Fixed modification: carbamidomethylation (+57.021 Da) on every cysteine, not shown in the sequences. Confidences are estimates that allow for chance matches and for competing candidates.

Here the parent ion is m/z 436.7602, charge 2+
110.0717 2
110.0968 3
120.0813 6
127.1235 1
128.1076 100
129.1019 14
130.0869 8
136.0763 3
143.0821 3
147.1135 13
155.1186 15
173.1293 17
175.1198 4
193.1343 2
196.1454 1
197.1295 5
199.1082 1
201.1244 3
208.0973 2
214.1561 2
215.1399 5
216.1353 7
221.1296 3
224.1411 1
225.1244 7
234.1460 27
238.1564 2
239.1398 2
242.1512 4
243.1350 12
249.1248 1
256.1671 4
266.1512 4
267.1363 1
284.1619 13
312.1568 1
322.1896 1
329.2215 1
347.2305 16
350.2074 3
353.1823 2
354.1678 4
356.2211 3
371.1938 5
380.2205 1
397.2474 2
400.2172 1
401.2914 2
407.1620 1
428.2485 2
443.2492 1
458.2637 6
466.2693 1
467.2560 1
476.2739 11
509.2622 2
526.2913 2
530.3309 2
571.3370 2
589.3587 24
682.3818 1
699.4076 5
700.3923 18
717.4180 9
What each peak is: 128.1076 [a1], 129.1019 [y1-H2O], 130.0869 [y1-NH3], 147.1135 [y1], 173.1293 [int. LS-CO], 201.1244 [int. LS], 214.1561 [int. QL-CO], 215.1399 [int. LE-CO], 216.1353 [y2-H2O], 225.1244 [int. LE-H2O], 234.1460 [y2], 242.1512 [int. QL], 243.1350 [int. LE], 256.1671 [a2], 266.1512 [b2-H2O], 267.1363 [b2-NH3], 284.1619 [b2], 329.2215 [y3-H2O], 347.2305 [y3], 350.2074 [y6-H2O++], 353.1823 [int. QLE-H2O], 356.2211 [int. LEL], 371.1938 [int. QLE], 380.2205 [b3-NH3], 397.2474 [b3], 428.2485 [prec-NH3++], 443.2492 [int. LELS], 458.2637 [y4-H2O], 476.2739 [y4], 509.2622 [b4-NH3], 526.2913 [b4], 589.3587 [y5], 699.4076 [y6-H2O], 700.3923 [y6-NH3], 717.4180 [y6]
Leading candidate: (+42.01)-LQLELSK
How sure: moderate
Neutral mass: 871.506 Da

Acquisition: Taxon: Homo sapiens. The study asks how the expression level of the dominant keratin 14 R125P mutation, which causes epidermolysis bullosa simplex, reshapes the adhesome and matrisome. Integrin adhesion complexes were isolated from isogenic human keratinocyte lines expressing defined ratios of wild-type and mutant K14 and quantified by label-free spectral-count proteomics. Recorded for this sample: material: integrin adhesion complexes from keratinocytes; time: 72 h culture; extract: DTBP-crosslinked integrin adhesion complex isolation, in-gel trypsin digestion. Proteins were proteolysed with trypsin. Instrument used: Q Exactive HF.